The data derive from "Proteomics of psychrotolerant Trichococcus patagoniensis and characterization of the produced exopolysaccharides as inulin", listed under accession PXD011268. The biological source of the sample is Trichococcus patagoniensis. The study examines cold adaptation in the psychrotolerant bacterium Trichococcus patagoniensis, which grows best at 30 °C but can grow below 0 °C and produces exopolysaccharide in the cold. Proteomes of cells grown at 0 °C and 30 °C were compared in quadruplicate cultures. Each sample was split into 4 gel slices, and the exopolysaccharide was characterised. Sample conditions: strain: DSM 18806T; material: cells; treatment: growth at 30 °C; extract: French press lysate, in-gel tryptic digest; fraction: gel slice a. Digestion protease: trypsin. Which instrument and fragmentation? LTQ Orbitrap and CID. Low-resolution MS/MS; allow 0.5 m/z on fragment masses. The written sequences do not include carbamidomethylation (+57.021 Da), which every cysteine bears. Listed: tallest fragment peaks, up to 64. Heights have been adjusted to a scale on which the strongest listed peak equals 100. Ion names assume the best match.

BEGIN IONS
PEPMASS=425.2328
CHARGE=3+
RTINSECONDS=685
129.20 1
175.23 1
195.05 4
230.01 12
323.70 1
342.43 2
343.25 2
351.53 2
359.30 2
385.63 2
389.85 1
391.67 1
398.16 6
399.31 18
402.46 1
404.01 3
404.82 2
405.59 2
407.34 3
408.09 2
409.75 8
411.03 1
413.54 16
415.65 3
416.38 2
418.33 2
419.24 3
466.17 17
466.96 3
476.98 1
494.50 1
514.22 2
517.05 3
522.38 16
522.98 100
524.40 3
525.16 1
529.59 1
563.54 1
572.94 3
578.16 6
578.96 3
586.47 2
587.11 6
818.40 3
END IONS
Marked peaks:
mz,ion
230.01,b2
409.75,y7++
418.33,y3
466.17,y8++
522.98,y9++
587.11,y10++
818.40,y7
Possible identities:
#1 TQLITGNKNER, very high
Chemical formula: C52H92N18O19
Error: -1.6 ppm
Explained intensity: 54%
Bond coverage: 5 of 10